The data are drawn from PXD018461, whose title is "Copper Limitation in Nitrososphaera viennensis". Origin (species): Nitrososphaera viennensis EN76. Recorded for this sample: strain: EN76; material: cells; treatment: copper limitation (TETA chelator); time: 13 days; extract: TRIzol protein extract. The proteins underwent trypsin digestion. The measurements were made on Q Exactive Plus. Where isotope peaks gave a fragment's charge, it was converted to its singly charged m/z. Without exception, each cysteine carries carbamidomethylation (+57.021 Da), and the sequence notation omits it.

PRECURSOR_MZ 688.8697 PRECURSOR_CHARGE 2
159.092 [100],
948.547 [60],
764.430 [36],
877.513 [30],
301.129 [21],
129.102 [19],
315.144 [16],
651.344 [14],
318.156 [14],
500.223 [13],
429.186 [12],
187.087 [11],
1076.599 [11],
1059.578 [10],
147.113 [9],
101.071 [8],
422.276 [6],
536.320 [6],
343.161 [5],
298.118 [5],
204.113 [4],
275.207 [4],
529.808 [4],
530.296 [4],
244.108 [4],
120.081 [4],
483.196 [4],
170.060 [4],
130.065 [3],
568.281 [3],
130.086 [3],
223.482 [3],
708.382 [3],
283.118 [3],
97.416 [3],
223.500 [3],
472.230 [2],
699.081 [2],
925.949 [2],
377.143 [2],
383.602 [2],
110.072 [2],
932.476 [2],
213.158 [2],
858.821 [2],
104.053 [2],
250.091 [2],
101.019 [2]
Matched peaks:
immonium Q 101.07
immonium F 120.08
y1-H2O 129.10
y1-NH3 130.09
y1 147.11
immonium W 159.09
int GW 244.11
y2 275.21
b3-H2O 283.12
b3 301.13
int WQ 315.14
int LDN 343.16
int DNF 377.14
y3 422.28
b4 429.19
a5 472.23
b5-NH3 483.20
b5 500.22
y9-H2O^2 529.81
y9-NH3^2 530.30
y4 536.32
y5 651.34
b7-H2O 708.38
y6 764.43
y7 877.51
y8 948.55
y9-NH3 1059.58
y9 1076.60
Best candidate: GGWQAILDNFKK
Conf.: 99%
Mods: none; Formula: C64H97N17O17; Precursor mass error: +0.0 ppm; Explained intensity: 85%; Cleavages seen: 9 of 11; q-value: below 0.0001; Protein match: Putative activator of Hsp90 ATPase 1 family protein (NVIE_2950, A0A060HNV7); Position in protein: 124-135; Order not shown by the fragments: G1-W3